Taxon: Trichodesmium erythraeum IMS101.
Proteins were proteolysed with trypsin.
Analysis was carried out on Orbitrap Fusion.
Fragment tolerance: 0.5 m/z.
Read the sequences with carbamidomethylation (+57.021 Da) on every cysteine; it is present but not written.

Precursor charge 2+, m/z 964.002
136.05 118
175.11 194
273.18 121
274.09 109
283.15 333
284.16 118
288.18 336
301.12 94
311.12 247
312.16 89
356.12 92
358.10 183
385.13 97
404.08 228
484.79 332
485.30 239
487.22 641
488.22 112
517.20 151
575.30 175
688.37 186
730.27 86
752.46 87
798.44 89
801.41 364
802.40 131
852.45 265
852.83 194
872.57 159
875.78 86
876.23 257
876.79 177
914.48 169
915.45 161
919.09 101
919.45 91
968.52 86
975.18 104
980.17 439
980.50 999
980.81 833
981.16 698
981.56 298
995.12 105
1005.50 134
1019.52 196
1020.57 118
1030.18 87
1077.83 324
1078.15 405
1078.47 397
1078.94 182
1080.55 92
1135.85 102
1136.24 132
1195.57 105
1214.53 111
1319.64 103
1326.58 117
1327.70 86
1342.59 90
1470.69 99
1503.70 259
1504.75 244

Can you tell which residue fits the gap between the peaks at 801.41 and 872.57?
Difference 71.16, in line with alanine (A) (residue mass 71.04).

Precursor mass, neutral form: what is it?
Computed: 1925.989 Da. Method: (m/z − 1.00728) × 2.

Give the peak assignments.
175.11 (y(1)); 288.18 (y(2)); 575.30 (y(5)); 688.37 (y(6)); 801.41 (y(7)); 872.57 (y(8)); 1019.52 (y(9)); 1319.64 (y(12)); 1503.70 (y(14)); 752.46 (y(14)^2+); 311.12 (b(2)); 385.13 (y(3)-H2O); 487.22 (y(4)-NH3); 283.15 (a(2)); 136.05 (immonium Y); 488.22 (y(4)-NH3 iso1); 802.40 (y(7) iso1); 1020.57 (y(9) iso1); 1504.75 (y(14) iso1)

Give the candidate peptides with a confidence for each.
FYLPSGNEFALLATDIR
Estimated confidence: firm, 99%

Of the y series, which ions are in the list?
y1, y2, y5, y6, y7, y8, y9, y12 and y14.

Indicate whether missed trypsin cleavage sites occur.
No.

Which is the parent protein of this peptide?
CheW protein (Tery_3247, Q10ZG3), residues 29 to 45.

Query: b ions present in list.
b2.